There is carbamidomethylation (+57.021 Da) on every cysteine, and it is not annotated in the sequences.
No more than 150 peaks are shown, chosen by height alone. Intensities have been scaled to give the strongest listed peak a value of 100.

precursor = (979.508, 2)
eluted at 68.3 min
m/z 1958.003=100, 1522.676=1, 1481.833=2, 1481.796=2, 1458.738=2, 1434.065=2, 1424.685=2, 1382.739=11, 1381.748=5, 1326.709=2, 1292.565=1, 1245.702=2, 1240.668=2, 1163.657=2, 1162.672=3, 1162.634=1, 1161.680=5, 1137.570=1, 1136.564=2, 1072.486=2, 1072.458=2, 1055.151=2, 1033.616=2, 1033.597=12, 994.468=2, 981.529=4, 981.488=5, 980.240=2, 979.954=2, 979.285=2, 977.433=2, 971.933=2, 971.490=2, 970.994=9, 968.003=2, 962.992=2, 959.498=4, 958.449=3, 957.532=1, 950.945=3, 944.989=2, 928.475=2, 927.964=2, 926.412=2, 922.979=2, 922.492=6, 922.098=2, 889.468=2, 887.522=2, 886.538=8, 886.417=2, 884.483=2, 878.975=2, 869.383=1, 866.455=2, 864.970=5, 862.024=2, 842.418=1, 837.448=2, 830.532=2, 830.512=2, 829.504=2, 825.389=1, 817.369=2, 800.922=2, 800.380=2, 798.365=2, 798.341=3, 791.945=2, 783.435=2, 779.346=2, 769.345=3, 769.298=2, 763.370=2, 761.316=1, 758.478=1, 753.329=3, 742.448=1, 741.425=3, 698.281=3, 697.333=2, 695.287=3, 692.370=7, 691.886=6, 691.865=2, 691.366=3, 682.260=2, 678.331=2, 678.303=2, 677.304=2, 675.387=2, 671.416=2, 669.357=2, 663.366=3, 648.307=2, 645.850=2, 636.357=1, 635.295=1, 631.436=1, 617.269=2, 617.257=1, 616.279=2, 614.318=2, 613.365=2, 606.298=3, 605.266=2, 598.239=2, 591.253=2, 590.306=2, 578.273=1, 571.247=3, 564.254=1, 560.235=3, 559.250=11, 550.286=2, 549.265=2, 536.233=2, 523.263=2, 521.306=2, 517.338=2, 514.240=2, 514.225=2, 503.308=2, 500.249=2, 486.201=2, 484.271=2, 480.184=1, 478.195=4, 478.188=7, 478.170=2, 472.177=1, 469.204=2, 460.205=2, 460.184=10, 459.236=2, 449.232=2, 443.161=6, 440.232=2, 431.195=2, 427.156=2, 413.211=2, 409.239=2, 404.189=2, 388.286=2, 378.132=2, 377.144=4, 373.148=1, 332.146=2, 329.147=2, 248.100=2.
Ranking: {"DNFTVGYQFGAQLEIKK": "high, 99%"}
Mods: none | Monoisotopic mass: 1956.9945 Da | Order not shown by the fragments: D1-N2, G6-Y7, Q12-L13, I15-K17
Marked peaks:
- 1958.003: prec
- 1033.597: y9
- 559.250: b5-H2O
- 460.184: b4-H2O
- 970.994: prec-NH3(2+)
- 886.538: y8
- 1161.680: y10
- 864.970: y15(2+)
- 1381.748: y12
- 377.144: b3
- 478.195: b4
- 560.235: b5-NH3
- 691.366: y12(2+)
- 971.490: prec-NH3(2+) 13C
- 691.865: y12(2+) 13C
- 616.279: b6-H2O
- 829.504: y7
- 388.286: y3
- 1072.486: b9
- 830.512: y7 13C
- 517.338: y4
- 779.346: b7-H2O
- 617.257: b6-NH3
- 758.478: y6

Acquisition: The specimen is from Chryseobacterium nematophagum. The digestion used trypsin. Recorded on timsTOF HT.